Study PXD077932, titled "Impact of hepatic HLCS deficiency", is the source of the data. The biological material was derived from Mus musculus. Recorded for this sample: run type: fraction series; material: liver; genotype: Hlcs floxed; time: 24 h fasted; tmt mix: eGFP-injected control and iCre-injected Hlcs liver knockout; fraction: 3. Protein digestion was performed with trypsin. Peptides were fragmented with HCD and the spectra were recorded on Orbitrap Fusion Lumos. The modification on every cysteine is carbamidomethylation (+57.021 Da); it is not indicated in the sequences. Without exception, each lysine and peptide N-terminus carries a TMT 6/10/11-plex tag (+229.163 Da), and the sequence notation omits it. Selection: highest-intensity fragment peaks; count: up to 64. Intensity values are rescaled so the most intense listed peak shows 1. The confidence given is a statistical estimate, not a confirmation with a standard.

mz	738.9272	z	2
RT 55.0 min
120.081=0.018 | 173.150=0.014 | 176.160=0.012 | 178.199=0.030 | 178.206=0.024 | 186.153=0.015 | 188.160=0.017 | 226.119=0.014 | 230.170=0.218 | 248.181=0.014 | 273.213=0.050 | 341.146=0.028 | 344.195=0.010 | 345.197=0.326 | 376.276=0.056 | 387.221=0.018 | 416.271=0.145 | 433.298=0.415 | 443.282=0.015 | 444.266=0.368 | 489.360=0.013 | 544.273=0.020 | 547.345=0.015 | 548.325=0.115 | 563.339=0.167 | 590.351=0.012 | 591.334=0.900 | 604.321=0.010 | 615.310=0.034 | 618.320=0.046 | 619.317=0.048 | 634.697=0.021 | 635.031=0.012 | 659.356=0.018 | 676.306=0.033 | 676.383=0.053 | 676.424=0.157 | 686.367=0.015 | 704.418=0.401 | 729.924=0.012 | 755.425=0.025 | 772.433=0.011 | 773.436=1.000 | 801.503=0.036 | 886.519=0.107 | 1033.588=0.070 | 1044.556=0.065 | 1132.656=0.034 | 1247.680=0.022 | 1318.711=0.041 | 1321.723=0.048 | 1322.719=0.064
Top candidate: DVFIPQDGK, firm
Modified residues: only the fixed ones; Elemental formula: C62[13C]8H111N13[15N]2O19; Monoisotopic mass: 1475.8390 Da; Explained intensity: 87%; Cleavages seen: 8 of 8; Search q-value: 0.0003; Species: Mus musculus; Order not shown by the fragments: none
Peak labels: {"immonium F": 120.08, "int(PQ)": 226.12, "tag ion": 230.17, "int(PQD)": 341.15, "b1": 345.20, "y1": 376.28, "y5²⁺": 387.22, "a2": 416.27, "y2": 433.30, "b2": 444.27, "y3": 548.33, "a3": 563.34, "b3": 591.33, "y4-NH3": 659.36, "y4": 676.38, "a4": 676.42, "b4": 704.42, "p-H2O²⁺": 729.92, "y5-H2O": 755.43, "y5": 773.44, "y6": 886.52, "y7": 1033.59, "b7": 1044.56, "y8": 1132.66}